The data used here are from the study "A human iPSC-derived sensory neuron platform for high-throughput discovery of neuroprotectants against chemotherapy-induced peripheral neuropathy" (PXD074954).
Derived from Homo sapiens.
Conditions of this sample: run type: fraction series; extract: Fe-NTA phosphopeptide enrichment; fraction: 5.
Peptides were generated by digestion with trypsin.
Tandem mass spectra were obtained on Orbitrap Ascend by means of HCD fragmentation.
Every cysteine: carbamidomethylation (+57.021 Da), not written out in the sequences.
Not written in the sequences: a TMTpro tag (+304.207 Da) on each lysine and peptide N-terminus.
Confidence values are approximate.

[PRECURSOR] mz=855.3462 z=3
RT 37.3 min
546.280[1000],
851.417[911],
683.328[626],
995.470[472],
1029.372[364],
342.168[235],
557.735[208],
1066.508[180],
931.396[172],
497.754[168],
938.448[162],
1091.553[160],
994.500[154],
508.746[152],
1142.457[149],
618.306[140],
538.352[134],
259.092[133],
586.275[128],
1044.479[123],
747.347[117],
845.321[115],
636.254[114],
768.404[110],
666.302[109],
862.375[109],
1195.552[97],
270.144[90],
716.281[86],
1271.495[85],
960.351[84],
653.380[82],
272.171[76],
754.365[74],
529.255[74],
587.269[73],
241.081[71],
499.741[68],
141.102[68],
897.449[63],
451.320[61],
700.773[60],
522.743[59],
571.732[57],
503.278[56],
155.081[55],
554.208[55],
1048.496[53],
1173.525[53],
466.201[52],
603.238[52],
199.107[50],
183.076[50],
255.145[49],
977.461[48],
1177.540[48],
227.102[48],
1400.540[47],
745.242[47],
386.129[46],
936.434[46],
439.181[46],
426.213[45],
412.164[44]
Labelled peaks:
- y2, 272.171
- y4, 529.255
- y5, 586.275
- y6, 683.328
- y6(2+), 342.168
- y7, 754.365
- y8, 851.417
- y8(2+), 426.213
- y9, 938.448
- y10, 995.470
- y11, 1066.508
- y12, 1195.552
- b3, 716.281
- b4, 845.321
- b5, 960.351
- y2-NH3, 255.145
- y6-NH3, 666.302
- y10-H2O, 977.461
- y11-H2O, 1048.496
- y12-H2O, 1177.540
- b2-H3PO4, 503.278
- b3-H3PO4, 618.306
- b4-H3PO4, 747.347
- b5-H3PO4, 862.375
- b6-H3PO4, 1029.372
- b7-H3PO4, 1142.457
- b8-H3PO4, 1271.495
- b9-H3PO4, 1400.540
- int. PG, 155.081
- int. EE-H2O, 241.081
- int. EE, 259.092
- int. PGPC, 412.164
Candidate sequences:
* S(ph)EDEDS(ph)LEEAGSPAPGPCPR, 99%
PTMs: phosphorylation on S1 and phosphorylation on S6 | Precursor mass error: +0.8 ppm | Share of listed intensity explained: 58% | Bonds covered: 13 of 19 | Species: Homo sapiens | Neutral mass: 2563.017 Da